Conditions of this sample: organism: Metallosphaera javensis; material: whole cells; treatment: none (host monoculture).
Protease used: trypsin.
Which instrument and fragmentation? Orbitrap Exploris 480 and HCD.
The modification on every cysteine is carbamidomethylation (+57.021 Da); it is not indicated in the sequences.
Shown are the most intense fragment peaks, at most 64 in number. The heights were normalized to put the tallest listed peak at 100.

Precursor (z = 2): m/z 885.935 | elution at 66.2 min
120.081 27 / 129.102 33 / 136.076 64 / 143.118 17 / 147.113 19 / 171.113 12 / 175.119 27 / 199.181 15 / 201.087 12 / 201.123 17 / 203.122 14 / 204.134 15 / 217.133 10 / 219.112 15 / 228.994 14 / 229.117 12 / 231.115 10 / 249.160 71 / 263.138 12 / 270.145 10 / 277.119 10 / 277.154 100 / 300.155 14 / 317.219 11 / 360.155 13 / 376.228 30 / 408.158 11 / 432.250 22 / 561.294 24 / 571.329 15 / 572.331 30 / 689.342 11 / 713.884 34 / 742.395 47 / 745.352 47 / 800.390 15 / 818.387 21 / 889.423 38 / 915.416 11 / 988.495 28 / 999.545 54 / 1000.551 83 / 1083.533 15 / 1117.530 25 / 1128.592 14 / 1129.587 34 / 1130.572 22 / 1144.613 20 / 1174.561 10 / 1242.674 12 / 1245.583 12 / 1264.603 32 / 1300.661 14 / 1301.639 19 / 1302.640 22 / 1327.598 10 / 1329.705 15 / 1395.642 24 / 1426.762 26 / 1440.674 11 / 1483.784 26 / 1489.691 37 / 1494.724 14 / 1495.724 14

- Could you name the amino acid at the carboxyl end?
  Lysine, i.e. K.

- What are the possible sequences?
  IYVMFEVAEQEDLGK
Assignment confidence: confident

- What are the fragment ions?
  [(147.113, "y1"), (204.134, "y2"), (317.219, "y3"), (432.250, "y4"), (561.294, "y5"), (689.342, "y6"), (818.387, "y7"), (889.423, "y8"), (988.495, "y9"), (1117.530, "y10"), (1264.603, "y11"), (1395.642, "y12"), (1494.724, "y13"), (277.154, "b2"), (376.228, "b3"), (129.102, "y1-H2O"), (800.390, "y7-H2O"), (249.160, "a2"), (300.155, "int. EVA"), (408.158, "int. MFE"), (120.081, "imm F"), (136.076, "imm Y"), (1495.724, "y13 isotope")]

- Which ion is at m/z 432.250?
  m/z 432.250 is due to y4, that is, the last 4 residues (DLGK), charge 1+.

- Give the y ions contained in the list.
  y1, y2, y3, y4, y5, y6, y7, y8, y9, y10, y11, y12 and y13.

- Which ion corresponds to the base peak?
  m/z: 277.154 | Ion: b2 | Description: the first 2 residues (IY), charge 1+